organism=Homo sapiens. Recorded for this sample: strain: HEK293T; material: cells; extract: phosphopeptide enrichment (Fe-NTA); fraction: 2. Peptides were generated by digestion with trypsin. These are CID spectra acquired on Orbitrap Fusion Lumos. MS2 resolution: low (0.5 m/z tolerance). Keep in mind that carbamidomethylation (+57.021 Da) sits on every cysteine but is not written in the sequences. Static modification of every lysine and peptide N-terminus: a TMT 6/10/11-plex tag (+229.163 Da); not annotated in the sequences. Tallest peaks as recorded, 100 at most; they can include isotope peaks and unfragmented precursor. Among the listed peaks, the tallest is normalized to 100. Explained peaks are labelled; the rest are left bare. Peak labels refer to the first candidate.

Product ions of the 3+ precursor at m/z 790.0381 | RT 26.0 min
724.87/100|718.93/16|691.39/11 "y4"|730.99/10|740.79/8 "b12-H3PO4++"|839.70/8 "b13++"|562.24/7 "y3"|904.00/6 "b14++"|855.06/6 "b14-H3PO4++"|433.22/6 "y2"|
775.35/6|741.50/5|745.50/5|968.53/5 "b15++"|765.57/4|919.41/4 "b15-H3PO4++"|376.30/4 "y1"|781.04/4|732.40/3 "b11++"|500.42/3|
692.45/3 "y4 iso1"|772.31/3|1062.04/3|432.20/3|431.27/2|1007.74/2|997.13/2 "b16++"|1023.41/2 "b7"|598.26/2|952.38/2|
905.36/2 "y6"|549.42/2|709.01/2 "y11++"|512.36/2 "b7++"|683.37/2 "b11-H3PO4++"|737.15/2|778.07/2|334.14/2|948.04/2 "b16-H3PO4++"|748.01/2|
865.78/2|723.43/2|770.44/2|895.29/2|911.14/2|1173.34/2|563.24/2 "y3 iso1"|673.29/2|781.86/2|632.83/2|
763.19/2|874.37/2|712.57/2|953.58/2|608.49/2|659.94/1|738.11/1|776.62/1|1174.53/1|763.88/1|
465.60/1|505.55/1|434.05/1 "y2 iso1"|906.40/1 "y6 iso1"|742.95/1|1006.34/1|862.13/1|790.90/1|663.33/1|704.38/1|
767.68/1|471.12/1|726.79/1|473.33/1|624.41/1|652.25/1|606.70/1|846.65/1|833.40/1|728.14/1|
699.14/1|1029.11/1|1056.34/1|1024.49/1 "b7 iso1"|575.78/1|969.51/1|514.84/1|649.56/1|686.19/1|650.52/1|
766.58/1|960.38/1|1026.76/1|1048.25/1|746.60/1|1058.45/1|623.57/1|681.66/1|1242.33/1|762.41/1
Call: HLQESQAGS(ph)DTDVEEGK, 0.90 or HLQESQAGSDT(ph)DVEEGK, 0.05
Modified residues: phosphorylation on S9
Precursor error: -3.1 ppm
Explained intensity: 27%
Cleavages seen: 7 of 16
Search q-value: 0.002
Protein match: Mediator of DNA damage checkpoint protein 1 (MDC1, Q14676)
Position in protein: 368-384
Species: Homo sapiens
Order taken from the database: H1-Q6, G8-T11, D12-V13